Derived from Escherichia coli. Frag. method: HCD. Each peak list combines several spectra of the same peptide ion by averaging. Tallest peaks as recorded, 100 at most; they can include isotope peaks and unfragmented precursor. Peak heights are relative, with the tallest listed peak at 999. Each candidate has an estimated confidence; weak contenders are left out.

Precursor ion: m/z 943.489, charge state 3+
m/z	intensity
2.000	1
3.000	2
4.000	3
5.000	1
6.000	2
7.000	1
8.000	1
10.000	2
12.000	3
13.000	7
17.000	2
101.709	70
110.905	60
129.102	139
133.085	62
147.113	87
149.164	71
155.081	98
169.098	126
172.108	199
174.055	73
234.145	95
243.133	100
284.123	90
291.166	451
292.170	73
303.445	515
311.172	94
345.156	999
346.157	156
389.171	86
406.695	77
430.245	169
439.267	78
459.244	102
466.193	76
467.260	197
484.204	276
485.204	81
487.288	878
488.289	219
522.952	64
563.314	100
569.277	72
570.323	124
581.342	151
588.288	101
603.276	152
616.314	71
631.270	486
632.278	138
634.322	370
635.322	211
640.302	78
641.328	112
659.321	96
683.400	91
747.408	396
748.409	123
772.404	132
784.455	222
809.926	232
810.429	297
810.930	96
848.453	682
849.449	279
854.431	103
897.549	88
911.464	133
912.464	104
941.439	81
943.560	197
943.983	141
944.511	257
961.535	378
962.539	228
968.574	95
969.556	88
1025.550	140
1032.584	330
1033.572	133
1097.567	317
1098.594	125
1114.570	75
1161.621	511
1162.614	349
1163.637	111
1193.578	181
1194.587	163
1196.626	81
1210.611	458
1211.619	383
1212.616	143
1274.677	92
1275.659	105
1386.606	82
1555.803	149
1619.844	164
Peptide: GEPAEFPVNGVIPGW[Trp->Kynurenin]IEALTLM[Oxidation]PVGSK
ID confidence: 0.99
Mods: oxidation to kynurenine on W15 and oxidation on M22
Intensity explained: 71%
Bond coverage: 15 of 26
Protein: FKBP-type 22 kDa peptidyl-prolyl cis-trans isomerase (fklB, P0A9L3)
Position in protein: 144-170
Protein's organism: Escherichia coli
Interpreted peaks:
147.113  y1
234.145  y2
291.166  y3
487.288  y5
634.322  y6
747.408  y7
848.453  y8
961.535  y9
1032.584  y10
1161.621  y11
809.926  y15++
284.123  b3
484.204  b5
631.270  b6
941.439  b9
1210.611  b12
129.102  y1-H2O
570.323  y6-CH4SO
616.314  y6-H2O
683.400  y7-CH4SO
784.455  y8-CH4SO
897.549  y9-CH4SO
968.574  y10-CH4SO
466.193  b5-H2O
1193.578  b12-NH3
603.276  a6
155.081  int. PG
169.098  int. PA
243.133  int. IE
311.172  int. PVN
345.156  int. PGW[Trp->Kynurenin]
467.260  int. PVNGV
641.328  int. PAEFPV
292.170  y3 iso1
346.157  int. PGW[Trp->Kynurenin] iso1
485.204  b5 iso1
488.289  y5 iso1
632.278  b6 iso1
635.322  y6 iso1
748.409  y7 iso1
810.429  y15++ iso1
810.930  y15++ iso2
849.449  y8 iso1
962.539  y9 iso1
1033.572  y10 iso1
1162.614  y11 iso1
1194.587  b12-NH3 iso1
1211.619  b12 iso1
1212.616  b12 iso2